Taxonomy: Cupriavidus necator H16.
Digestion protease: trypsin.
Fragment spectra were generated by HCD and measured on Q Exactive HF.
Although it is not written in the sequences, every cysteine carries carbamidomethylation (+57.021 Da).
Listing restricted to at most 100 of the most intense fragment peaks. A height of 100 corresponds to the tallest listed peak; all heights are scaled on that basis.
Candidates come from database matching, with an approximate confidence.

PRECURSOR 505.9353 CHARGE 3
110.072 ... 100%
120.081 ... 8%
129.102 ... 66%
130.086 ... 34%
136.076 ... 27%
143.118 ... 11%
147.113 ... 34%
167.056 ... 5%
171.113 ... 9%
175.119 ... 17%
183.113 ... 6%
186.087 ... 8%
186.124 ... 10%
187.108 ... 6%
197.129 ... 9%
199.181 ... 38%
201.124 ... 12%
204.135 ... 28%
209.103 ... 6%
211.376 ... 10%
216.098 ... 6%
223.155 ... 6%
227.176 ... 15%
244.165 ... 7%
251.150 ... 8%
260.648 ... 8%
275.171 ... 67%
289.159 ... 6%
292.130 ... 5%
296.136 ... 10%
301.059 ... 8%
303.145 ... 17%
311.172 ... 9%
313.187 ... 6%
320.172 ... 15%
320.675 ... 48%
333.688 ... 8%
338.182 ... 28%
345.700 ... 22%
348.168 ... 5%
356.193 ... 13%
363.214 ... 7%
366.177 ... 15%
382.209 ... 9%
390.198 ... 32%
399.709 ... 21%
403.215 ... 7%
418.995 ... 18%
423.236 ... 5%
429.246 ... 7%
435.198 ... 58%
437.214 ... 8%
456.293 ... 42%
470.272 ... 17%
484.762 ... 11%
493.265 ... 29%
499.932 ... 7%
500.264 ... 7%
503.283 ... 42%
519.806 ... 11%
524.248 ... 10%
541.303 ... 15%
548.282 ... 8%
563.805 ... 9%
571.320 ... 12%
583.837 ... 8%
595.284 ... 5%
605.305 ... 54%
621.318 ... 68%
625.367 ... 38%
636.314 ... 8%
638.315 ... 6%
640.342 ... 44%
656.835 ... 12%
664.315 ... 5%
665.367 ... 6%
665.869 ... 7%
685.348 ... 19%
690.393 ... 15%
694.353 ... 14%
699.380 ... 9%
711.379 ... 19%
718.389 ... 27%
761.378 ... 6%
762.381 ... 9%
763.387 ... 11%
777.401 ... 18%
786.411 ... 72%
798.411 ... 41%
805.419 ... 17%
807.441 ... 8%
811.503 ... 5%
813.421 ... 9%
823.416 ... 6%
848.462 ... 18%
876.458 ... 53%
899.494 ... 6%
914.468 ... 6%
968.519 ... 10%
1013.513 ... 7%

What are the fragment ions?
Imm-H = 110.072, y1-H2O = 129.102, y1-NH3 = 130.086, Imm-Y = 136.076, int. IG-CO = 143.118, y1 = 147.113, int. IG = 171.113, int. IS-H2O = 183.113, y2-H2O = 186.124, y2-NH3 = 187.108, int. IS = 201.124, y2 = 204.135, int. AH = 209.103, int. HI-CO = 223.155, int. HI = 251.150, y3 = 275.171, int. SAH = 296.136, b2-NH3 = 303.145, b2 = 320.172, y6++ = 320.675, y7++ = 356.193, int. HID = 366.177, y4 = 390.198, y8++ = 399.709, b7++ = 403.215, b3 = 435.198, int. AHID = 437.214, y10++ = 484.762, parent-H2O+++ = 499.932, parent-NH3+++ = 500.264, y5 = 503.283, y11++ = 541.303, b4 = 548.282, b10++ = 563.805, b5 = 605.305, b11++ = 621.318, y6 = 640.342, b12++ = 656.835, b13++ = 685.348, a6 = 690.393, y7-NH3 = 694.353, y7 = 711.379, b6 = 718.389, y8 = 798.411, b7 = 805.419, a8 = 848.462, b8 = 876.458, y10 = 968.519, b9 = 1013.513

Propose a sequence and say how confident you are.
YRN[+0.9840]IGISAHIDAGK
Probability correct: 99%

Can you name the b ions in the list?
b2, b3, b4, b5, b6, b7, b8, b9, b10, b11, b12 and b13.

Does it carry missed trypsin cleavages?
Missed cleavage count: 1; located after R2.